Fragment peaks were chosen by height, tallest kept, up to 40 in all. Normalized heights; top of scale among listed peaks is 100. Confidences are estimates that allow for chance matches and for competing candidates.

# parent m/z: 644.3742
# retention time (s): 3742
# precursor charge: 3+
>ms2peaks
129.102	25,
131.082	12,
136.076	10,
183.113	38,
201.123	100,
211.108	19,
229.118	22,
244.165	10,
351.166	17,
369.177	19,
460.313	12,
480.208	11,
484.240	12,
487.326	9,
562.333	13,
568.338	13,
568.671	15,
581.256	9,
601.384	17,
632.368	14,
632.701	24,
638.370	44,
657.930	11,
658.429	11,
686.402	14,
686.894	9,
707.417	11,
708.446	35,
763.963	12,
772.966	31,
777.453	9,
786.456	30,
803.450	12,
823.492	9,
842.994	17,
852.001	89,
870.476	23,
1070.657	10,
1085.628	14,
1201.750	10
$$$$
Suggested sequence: EVGTETIIDKSKAVKTVL - 0.90
Mods: none
Calculated monoisotopic mass: 1930.0987 Da
Precursor mass error: +1.1 ppm
Share of listed intensity explained: 59%
Cleavages seen: 7 of 17
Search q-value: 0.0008
From protein: Hydroxymethylglutaryl-CoA synthase, mitochondrial (HMGCS2, P54868)
Location: 128-145
Species: Homo sapiens
Measured neutral mass: 1930.101 Da
Stretches of unproven order: E1-V2, T6-I7, I8-D9, K10-V14, K15-L18
Peak identities: 201.12 is a2 | 852.00 is y16²⁺ | 638.37 is precursor-H2O³⁺ | 708.45 is y13²⁺ | 772.97 is y14²⁺ | 229.12 is b2 | 211.11 is b2-H2O | 369.18 is b4-H2O | 601.38 is y11²⁺ | 842.99 is y16-H2O²⁺ | 568.67 is y16³⁺ isotope | 568.34 is y16³⁺ | 763.96 is y14-H2O²⁺ | 460.31 is y4 | 1070.66 is y10-H2O | 1201.75 is y11 | 487.33 is y9²⁺ | 823.49 is y15²⁺

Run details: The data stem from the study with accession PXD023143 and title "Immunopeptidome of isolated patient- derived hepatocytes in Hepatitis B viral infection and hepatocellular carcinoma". Sample species: Homo sapiens. Conditions of this sample: extract: HLA-I bound peptides (immunoprecipitation). The peptides were measured without protease digestion. The mass spectrometer used was Orbitrap Fusion Lumos, with HCD as the fragmentation method.